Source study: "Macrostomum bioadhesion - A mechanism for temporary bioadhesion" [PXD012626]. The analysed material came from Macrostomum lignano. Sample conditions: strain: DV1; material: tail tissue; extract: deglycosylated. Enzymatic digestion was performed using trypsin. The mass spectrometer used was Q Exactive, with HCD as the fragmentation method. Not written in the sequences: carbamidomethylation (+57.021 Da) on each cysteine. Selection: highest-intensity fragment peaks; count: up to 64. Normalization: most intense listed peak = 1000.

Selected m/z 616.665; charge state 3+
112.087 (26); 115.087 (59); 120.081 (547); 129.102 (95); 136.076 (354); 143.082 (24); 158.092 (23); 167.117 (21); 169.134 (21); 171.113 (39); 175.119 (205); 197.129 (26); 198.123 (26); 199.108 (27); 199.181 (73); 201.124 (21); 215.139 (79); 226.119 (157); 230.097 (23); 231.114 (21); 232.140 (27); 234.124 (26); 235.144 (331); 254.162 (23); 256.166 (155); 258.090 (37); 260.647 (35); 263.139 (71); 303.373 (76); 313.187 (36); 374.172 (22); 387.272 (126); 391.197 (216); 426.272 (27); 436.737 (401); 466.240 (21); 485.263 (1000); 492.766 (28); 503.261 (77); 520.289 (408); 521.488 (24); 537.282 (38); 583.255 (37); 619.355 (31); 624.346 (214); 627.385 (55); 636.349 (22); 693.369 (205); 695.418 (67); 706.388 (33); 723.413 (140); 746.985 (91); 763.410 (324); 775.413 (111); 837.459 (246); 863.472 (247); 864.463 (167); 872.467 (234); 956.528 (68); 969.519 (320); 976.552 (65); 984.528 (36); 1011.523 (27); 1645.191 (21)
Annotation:
120.081: imm(F)
520.289: y4
763.410: y7
837.459: b8
624.346: b6
175.119: y1
864.463: y8
723.413: b7
503.261: y4-NH3
956.528: a9
695.418: a7
984.528: b9
260.647: y4++
706.388: y6
619.355: y5
492.766: b9++
1011.523: y9
112.087: imm(R-NH3)
158.092: y1-NH3
254.162: b2
Best hit: RPELAGVNFTGSVPTFR (99%)
Mods: none
Chemical formula: C83H130N24O24
Share of listed intensity explained: 35%
Order not fixed by the main ion series: R1-P2, E3-G6, P14-F16